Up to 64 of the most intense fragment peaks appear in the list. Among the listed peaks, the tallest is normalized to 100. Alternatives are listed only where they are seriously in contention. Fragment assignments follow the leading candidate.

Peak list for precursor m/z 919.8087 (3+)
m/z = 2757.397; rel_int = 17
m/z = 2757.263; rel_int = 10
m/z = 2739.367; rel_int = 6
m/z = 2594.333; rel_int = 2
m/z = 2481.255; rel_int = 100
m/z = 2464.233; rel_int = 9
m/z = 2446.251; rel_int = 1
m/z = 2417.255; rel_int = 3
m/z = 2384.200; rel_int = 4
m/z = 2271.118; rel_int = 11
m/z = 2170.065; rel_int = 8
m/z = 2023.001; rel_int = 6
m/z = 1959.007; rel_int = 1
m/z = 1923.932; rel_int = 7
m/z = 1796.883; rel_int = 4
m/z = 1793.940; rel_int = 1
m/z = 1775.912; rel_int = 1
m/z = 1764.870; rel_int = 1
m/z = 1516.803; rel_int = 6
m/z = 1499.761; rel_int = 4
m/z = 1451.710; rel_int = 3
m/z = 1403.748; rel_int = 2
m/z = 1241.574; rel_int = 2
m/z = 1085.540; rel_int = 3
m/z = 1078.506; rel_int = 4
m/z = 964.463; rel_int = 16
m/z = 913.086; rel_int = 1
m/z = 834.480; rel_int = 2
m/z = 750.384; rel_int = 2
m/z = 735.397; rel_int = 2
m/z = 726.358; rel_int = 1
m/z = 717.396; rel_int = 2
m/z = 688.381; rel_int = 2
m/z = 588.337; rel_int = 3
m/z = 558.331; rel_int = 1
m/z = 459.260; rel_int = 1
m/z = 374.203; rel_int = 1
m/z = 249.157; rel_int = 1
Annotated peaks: 964.463 [y8]; 1078.506 [y9 +N]; 1241.574 [y10 +Y]; 1451.710 [y12 +PI]; 726.358 [y12++]; 1923.932 [y16]; 2023.001 [y17 +V]; 2170.065 [y18 +F]; 1085.540 [y18++]; 2271.118 [y19 +T]; 2384.200 [y20 +L]; 2481.255 [y21 +P]; 2594.333 [y22 +L]; 374.203 [b3 +YLP]; 588.337 [b5 +LT]; 834.480 [b7 +FV]; 1403.748 [b12]; 1793.940 [b15 +IYN]; 1959.007 [y17-CH4SO]; 2417.255 [y21-CH4SO]; 2464.233 [y21-NH3]; 717.396 [b6-H2O]; 249.157 [a2]; 2757.397 [precursor]; 459.260 [internal PLTF]; 558.331 [internal PLTFV]
Putative peptide: YLPLTFVQTDKPIYNPGQM(+15.99)VNFR (confidence 99%)
Elemental formula: C128H193N31O35S; Monoisotopic mass: 2756.3996 Da; Precursor error: +1.7 ppm; Matched intensity: 84%; Cleavages seen: 12 of 22; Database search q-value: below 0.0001; Order not fixed by the main ion series: Q8-K11, P16-R23

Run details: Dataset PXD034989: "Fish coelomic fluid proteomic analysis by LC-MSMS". The enzyme used for digestion was trypsin. Spectra were acquired on timsTOF Pro.